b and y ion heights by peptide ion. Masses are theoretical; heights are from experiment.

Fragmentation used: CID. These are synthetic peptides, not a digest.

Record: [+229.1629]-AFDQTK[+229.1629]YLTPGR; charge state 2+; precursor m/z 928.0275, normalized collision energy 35
301.207 110 b1
329.193 180 y3
430.241 170 y4
448.276 90 b2
543.325 100 y5
563.303 999 b3
575.337 40 b6^2
582.851 50 y8^2
646.880 829 y9^2
656.869 60 b7^2
691.361 100 b4
704.393 110 y10^2
706.388 120 y6
713.411 190 b8^2
763.935 460 b9^2
777.927 150 y11^2
792.409 70 b5
812.461 20 b10^2
840.972 160 b11^2
1063.646 110 y7
1149.667 120 b6
1164.694 120 y8
1292.752 879 y9
1312.730 130 b7
1407.779 150 y10
1425.814 220 b8
1526.862 340 b9
1554.848 130 y11
1680.936 120 b11

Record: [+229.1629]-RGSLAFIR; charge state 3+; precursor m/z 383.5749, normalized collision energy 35
175.119 280 y1
193.639 70 b1^2
218.139 40 y3^2
222.150 70 b2^2
253.658 30 y4^2
265.666 80 b3^2
288.203 130 y2
322.208 40 b4^2
357.727 210 b5^2
431.261 999 b6^2
435.271 370 y3
487.803 410 b7^2
506.309 410 y4
619.393 60 y5
643.409 10 b4
706.425 30 y6
714.446 40 b5
763.446 30 y7
861.514 130 b6

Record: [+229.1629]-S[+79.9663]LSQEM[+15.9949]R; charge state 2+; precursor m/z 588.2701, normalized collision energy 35
175.119 70 y1
322.154 440 y2
397.169 200 b1
451.197 110 y3
510.253 100 b2
579.255 999 y4
597.285 30 b3
666.288 170 y5
725.343 110 b4
779.372 250 y6
854.386 539 b5
1001.421 70 b6

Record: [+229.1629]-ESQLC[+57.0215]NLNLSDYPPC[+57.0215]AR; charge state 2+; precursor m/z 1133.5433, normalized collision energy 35
359.213 30 b1
446.245 20 b2
503.239 40 y4
574.303 80 b3
600.292 220 y5
687.387 70 b4
763.356 999 y6
847.418 60 b5
878.383 30 y7
961.461 100 b6
965.415 90 y8
1074.545 130 b7
1078.499 60 y9
1188.588 130 b8
1192.542 100 y10
1301.672 120 b9
1305.626 50 y11
1388.704 40 b10
1419.669 70 y12
1503.731 709 b11
1579.699 80 y13
1666.794 170 b12
1692.783 40 y14
1907.874 40 y16